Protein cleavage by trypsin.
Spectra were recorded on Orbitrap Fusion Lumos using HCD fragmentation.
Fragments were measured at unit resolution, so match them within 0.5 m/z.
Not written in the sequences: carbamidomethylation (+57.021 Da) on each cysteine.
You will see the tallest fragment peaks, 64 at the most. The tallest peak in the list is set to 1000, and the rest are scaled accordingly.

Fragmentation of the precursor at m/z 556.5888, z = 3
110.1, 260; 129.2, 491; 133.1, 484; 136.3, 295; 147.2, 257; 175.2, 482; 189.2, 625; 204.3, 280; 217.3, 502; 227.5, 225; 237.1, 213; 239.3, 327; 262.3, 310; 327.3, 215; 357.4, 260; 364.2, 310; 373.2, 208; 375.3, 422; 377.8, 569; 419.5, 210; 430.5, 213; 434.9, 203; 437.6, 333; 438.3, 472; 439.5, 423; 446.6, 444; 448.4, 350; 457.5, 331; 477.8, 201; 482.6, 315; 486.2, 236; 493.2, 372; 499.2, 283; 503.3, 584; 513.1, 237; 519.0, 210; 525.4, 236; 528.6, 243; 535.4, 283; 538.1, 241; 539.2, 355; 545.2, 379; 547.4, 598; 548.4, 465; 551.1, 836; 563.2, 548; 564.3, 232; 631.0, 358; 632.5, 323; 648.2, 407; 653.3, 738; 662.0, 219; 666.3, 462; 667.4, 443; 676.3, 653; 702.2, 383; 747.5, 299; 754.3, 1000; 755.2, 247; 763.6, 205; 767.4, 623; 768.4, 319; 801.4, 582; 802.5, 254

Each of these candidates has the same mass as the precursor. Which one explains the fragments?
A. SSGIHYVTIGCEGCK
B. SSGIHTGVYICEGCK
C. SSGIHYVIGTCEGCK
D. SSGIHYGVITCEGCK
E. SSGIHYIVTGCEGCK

D, sequence SSGIHYGVITCEGCK. Match counts for b and y ions: 9 for A, 9 for B, 12 for C, 14 for D and 9 for E.

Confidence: 99%
Fragment annotation: 147.2 (y1+ +K), 364.2 (y3+ +GC), 493.2 (y4+ +E), 653.3 (y5+ +C), 754.3 (y6+ +T), 747.5 (y13++), 175.2 (b2+ +SS), 801.4 (b8+), 327.3 (y5++ or b4-H2O+), 110.1 (imm. H), 136.3 (imm. Y), 755.2 (y6+ isotope), 802.5 (b8+ isotope)